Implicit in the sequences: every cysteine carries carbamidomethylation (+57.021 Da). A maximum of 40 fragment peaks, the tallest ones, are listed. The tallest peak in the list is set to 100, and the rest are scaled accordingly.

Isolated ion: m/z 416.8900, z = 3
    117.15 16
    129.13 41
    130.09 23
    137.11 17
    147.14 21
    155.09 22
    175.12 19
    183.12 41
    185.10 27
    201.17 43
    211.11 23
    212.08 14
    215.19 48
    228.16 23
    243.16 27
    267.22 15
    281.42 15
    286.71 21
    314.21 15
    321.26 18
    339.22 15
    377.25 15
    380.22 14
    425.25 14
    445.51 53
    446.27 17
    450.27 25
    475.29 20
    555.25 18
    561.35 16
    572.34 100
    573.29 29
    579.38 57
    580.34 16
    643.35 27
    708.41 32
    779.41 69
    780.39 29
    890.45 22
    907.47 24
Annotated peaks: 155.09 -> y1 +K[+8.0142]; 321.26 -> y2 +R[+10.0083]; 450.27 -> y3 +E; 579.38 -> y4 +E; 708.41 -> y5 +E; 779.41 -> y6 +A; 907.47 -> y7 +Q; 243.16 -> b2 +LE; 137.11 -> y1-H2O; 561.35 -> y4-H2O; 890.45 -> y7-NH3; 215.19 -> a2; 314.21 -> a3; 580.34 -> y4+i; 780.39 -> y6+i
Best match: LEVQAEEER[+10.0083]K[+8.0142]
Confidence: 99%
Not ruled out: -
Error: +0.4 ppm
Share of listed intensity explained: 40%
Backbone bonds with an ion: 8 of 9
Taxon: Homo sapiens
Observed mass: 1247.648 Da

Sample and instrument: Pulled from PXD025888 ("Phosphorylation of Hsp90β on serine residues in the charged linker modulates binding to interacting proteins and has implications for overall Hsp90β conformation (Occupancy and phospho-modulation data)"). The sample was prepared from Homo sapiens. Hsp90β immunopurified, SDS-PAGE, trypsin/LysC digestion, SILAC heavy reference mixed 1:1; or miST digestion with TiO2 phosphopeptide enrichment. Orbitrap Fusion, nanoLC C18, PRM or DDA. The instrument was Orbitrap Fusion. Expect fragment mass errors of up to 0.5 m/z.